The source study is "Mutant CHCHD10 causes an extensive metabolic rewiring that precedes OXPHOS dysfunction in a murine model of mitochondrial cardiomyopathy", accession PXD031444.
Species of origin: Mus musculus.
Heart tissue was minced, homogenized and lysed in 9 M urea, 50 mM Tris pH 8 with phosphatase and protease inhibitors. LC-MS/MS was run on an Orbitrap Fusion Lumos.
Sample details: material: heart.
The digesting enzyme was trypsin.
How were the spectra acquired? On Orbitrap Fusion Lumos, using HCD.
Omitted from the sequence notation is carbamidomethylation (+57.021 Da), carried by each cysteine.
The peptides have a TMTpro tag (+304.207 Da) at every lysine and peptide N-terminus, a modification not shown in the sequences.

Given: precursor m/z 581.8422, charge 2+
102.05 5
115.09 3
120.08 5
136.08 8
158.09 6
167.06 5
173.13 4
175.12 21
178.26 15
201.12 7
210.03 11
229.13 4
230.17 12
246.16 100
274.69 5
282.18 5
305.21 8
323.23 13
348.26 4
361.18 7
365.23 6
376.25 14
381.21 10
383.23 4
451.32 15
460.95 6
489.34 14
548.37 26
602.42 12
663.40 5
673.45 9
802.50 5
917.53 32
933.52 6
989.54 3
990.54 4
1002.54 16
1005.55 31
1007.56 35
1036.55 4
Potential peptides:
* ALLAEDAR 99%
Molecular formula: C44[13C]7H88N12[15N]2O16; Calculated mass: 1161.6678 Da; Backbone bonds with an ion: 7 of 7; Protein: FAST kinase domain-containing protein 4 (Tbrg4, Q91YM4); Position in protein: 117-124; Species: Mus musculus; Observed mass: 1161.670 Da; Order taken from the database: none
Fragment matches: [(175.12, "y1"), (246.16, "y2"), (361.18, "y3"), (376.25, "b1"), (489.34, "b2"), (602.42, "b3"), (673.45, "b4"), (802.50, "b5"), (917.53, "b6"), (158.09, "y1-NH3"), (229.13, "y2-NH3"), (348.26, "a1"), (102.05, "imm. E"), (305.21, "tag ion")]